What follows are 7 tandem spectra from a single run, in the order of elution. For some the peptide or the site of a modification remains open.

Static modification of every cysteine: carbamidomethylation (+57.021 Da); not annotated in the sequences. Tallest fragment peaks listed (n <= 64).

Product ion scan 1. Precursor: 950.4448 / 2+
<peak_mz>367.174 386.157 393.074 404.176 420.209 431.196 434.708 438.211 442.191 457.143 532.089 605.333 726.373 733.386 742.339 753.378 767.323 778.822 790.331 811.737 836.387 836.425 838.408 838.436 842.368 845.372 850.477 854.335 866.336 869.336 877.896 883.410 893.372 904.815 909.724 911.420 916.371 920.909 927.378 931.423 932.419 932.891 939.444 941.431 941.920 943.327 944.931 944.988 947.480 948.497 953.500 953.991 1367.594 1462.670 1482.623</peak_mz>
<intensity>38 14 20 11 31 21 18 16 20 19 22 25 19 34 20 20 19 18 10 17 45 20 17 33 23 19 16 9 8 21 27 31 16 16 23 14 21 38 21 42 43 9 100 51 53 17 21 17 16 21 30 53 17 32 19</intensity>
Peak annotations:
420.209 → y4
733.386 → y7
1462.670 → y13
367.174 → b4
438.211 → b5
1367.594 → b13
941.431 → prec-H2O^2+
941.920 → prec-NH3^2+
Best hit: SAAHASLNHYDEALSDAK
Conf.: high, 90%
Other contenders: nothing close
Calculated monoisotopic mass: 1898.8759 Da | Intensity explained: 20% | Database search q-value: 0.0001 | Measured neutral mass: 1898.875 Da

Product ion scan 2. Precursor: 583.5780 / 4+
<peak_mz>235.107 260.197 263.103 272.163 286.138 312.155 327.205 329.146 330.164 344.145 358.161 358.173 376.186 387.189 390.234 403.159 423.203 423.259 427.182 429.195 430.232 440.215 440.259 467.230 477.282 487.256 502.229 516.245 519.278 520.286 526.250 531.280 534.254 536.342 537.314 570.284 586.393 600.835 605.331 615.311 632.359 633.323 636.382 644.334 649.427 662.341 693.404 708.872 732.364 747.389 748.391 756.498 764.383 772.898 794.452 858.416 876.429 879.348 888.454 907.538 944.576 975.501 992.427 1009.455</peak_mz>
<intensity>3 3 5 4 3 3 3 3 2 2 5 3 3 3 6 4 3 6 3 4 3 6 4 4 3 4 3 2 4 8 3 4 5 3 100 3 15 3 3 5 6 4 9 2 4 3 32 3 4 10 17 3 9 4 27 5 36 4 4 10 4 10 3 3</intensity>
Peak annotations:
586.393 → y5
756.498 → y7
944.576 → y9
467.230 → b4
732.364 → b7-H2O
Best hit: LEHSPVSPLNDVVSTGITLKPK
Conf.: low, 60%
Other contenders: nothing close
Measured neutral mass: 2330.283 Da

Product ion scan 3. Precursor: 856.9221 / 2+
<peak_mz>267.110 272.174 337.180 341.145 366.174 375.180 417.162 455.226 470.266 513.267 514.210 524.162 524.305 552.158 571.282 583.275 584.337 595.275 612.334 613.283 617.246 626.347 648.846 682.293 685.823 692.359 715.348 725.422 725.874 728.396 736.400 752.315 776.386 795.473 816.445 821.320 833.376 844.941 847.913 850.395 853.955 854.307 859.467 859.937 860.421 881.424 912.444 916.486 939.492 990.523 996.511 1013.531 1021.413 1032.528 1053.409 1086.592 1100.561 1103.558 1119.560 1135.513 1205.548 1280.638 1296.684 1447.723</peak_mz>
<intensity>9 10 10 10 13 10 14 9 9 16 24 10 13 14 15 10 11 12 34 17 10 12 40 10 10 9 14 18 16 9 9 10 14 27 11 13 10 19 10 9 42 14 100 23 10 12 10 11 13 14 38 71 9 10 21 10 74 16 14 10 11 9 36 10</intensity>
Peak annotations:
524.305 → y4
728.396 → y6
1013.531 → y9
1100.561 → y10
1296.684 → y12
648.846 → y12^2+
692.359 → y13^2+
417.162 → b4
514.210 → b5
613.283 → b6
996.511 → y9-NH3
595.275 → b6-H2O
847.913 → prec-H2O^2+
Best hit: VDDSPVSPTSGFTYIK
Conf.: very high, 99%
Other contenders: nothing close
Calculated monoisotopic mass: 1711.8305 Da | Intensity explained: 32% | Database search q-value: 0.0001 | Measured neutral mass: 1711.830 Da

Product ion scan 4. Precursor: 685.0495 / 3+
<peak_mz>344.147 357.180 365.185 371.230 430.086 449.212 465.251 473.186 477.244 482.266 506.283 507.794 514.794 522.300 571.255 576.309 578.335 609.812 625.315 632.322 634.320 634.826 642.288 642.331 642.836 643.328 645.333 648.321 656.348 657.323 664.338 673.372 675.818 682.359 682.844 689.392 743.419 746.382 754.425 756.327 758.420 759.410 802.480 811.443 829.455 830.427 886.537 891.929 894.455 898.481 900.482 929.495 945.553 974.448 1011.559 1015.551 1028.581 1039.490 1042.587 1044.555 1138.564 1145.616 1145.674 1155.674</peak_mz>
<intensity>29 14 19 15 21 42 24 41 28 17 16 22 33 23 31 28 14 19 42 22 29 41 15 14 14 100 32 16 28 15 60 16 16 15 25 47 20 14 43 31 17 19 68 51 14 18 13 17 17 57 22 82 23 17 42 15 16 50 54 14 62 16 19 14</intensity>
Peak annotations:
754.425 → y6
811.443 → y7
898.481 → y8
1011.559 → y9
506.283 → y9^2+
743.419 → b7
929.495 → b8
465.251 → b8^2+
1042.587 → b9
1155.674 → b10
578.335 → b10^2+
371.230 → internal ILSG
Best hit: VLRPGGYWILSGPPINWK
Conf.: high, 90%
Other contenders: nothing close
Calculated monoisotopic mass: 2052.1309 Da | Intensity explained: 24% | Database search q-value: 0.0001 | Measured neutral mass: 2052.127 Da

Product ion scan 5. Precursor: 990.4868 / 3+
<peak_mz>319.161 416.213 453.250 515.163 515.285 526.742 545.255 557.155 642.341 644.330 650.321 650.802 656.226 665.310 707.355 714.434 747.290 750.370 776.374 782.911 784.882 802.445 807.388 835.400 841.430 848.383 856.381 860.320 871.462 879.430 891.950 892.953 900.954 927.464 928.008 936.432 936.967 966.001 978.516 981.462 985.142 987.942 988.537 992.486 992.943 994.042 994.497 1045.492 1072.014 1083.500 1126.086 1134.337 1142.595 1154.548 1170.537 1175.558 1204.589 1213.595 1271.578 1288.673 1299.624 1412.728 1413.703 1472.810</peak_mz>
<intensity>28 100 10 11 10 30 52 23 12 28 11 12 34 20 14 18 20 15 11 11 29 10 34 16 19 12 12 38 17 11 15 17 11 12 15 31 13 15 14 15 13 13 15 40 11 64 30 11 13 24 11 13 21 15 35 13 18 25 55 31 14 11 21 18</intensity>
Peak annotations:
981.462 → y17^2+
1299.624 → b11
650.321 → b11^2+
1412.728 → b12
750.370 → b13^2+
900.954 → b16^2+
1213.595 → b21^2+
784.882 → b14-H2O^2+
841.430 → b15-H2O^2+
891.950 → b16-H2O^2+
1204.589 → b21-H2O^2+
Best hit: AVDEIIEHTYQISSLTSFEYVEPNGK
Conf.: low, 60%
Other contenders: nothing close
Measured neutral mass: 2968.439 Da

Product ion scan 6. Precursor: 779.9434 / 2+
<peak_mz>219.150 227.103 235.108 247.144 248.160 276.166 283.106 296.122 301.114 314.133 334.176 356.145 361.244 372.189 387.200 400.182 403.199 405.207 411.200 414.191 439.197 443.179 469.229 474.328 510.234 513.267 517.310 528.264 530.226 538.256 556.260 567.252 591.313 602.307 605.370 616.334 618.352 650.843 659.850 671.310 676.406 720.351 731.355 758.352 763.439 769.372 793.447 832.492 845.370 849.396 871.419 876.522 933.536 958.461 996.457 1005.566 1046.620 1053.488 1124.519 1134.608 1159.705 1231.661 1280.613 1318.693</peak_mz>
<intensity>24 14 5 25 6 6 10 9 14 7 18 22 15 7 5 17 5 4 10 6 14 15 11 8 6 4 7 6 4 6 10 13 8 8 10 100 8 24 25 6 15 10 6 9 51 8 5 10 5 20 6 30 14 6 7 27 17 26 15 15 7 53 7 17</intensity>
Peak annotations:
276.166 → y2
517.310 → y5
618.352 → y6
832.492 → y8
933.536 → y9
1046.620 → y10
1159.705 → y11
301.114 → b3
400.182 → b4
513.267 → b5
283.106 → b3-H2O
372.189 → a4
Best hit: NADVILTTLTGALTR
Conf.: high, 90%
Other contenders: nothing close
Calculated monoisotopic mass: 1557.8726 Da | Intensity explained: 13% | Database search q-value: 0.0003 | Measured neutral mass: 1557.872 Da

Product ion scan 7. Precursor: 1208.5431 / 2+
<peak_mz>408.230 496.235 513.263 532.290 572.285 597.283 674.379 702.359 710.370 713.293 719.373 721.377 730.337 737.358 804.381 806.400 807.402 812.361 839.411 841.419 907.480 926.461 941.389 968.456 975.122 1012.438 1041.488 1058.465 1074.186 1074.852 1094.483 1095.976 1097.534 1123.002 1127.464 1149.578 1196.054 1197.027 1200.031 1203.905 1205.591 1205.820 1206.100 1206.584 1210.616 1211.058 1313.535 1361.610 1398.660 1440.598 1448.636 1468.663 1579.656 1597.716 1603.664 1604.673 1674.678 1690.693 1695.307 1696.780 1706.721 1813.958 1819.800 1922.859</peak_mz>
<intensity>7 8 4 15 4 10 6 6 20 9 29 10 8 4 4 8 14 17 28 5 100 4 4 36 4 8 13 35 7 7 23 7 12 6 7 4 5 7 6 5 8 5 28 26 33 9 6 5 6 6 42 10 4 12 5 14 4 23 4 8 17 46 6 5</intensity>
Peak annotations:
496.235 → y4
730.337 → y6
1448.636 → y11
1706.721 → y13
1819.800 → y14
1094.483 → y18^2+
597.283 → b6
710.370 → b7
839.411 → b8
968.456 → b9
1200.031 → prec-NH3^2+
Best hit: DLPAAELEEPFCWQAYDYAK
Conf.: high, 90%
Other contenders: nothing close
Calculated monoisotopic mass: 2415.0729 Da | Intensity explained: 24% | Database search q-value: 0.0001 | Measured neutral mass: 2415.072 Da

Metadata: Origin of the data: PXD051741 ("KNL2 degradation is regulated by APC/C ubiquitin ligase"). Sampled organism(s): Arabidopsis thaliana. Experimental condition: extract: IgG bead affinity purification, in-gel tryptic digest. The peptides come from proteins digested with trypsin. Data acquired on maXis.